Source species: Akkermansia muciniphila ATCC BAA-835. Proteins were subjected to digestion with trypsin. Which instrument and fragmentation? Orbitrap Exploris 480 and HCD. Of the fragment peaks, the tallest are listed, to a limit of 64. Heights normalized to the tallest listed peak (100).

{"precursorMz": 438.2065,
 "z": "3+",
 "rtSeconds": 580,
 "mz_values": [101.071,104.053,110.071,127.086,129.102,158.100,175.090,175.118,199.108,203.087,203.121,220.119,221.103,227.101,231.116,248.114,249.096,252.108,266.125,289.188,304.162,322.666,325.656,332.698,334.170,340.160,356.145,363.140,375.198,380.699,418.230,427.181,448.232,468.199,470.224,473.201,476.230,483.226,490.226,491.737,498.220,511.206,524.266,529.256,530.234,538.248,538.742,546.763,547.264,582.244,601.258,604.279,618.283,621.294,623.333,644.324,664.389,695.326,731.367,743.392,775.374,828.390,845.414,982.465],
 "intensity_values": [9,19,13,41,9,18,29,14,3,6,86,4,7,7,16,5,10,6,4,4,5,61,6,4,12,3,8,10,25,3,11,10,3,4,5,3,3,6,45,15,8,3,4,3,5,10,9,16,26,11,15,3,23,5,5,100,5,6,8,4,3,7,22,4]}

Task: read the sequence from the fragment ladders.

Neutral mass 1311.598 Da (precursor m/z 438.2065, 3+).

Start at 19.018 (water plus a proton) and follow the y series from the C-terminus:
y1 175.118: +156.100 = R
y2 304.162: +129.044 = E
y3 375.198: +71.036 = A
y4 490.226: +115.028 = D
y5 618.283: +128.057 = Q
y6 731.367: +113.084 = L/I
y7 845.414: +114.047 = N
y8 982.465: +137.051 = H
From: last y ion; to: whole peptide (MH+); difference: 330.14 = unidentified residues

b series, read from the N-terminus, beginning at a proton (1.007):
b2 203.087: +202.080 = a mass that would fit A + M, or C + V, or T + T
b4 468.199: +265.112 = a mass that would fit H + Q
b5 582.244: +114.045 = N
b6 695.326: +113.082 = L/I

The complement of y 982.465 lies 128.06 from b 203.087: Q

What the steps support is [gap 202.080]QHNLQDAER; they leave the rest open. Each L may be isoleucine.

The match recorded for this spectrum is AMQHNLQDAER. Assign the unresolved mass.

AM weighs 202.078, for the gap of 202.080.
Calculated mass 1311.599 Da; observed 1311.598 Da.

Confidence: 99%
Peak annotations:
m/z 101.071: imm Q
m/z 104.053: imm M
m/z 110.071: imm H
m/z 175.090: a2+
m/z 175.118: y1+
m/z 203.087: b2+
m/z 304.162: y2+
m/z 375.198: y3+
m/z 468.199: b4+
m/z 473.201: y4-NH3+
m/z 483.226: y8-NH3++
m/z 490.226: y4+
m/z 491.737: y8++
m/z 511.206: int(MQHN)
m/z 546.763: y9-H2O++
m/z 582.244: b5+
m/z 601.258: y5-NH3+
m/z 618.283: y5+
m/z 621.294: y10++
m/z 695.326: b6+
m/z 731.367: y6+
m/z 828.390: y7-NH3+
m/z 845.414: y7+
m/z 982.465: y8+
Looks chimeric with: MVPEEAAK, charge 2, m/z 437.72; its peaks: b2+ 231.116, y3+ 289.188, y4+ 418.230, y6+ 644.324, y7+ 743.392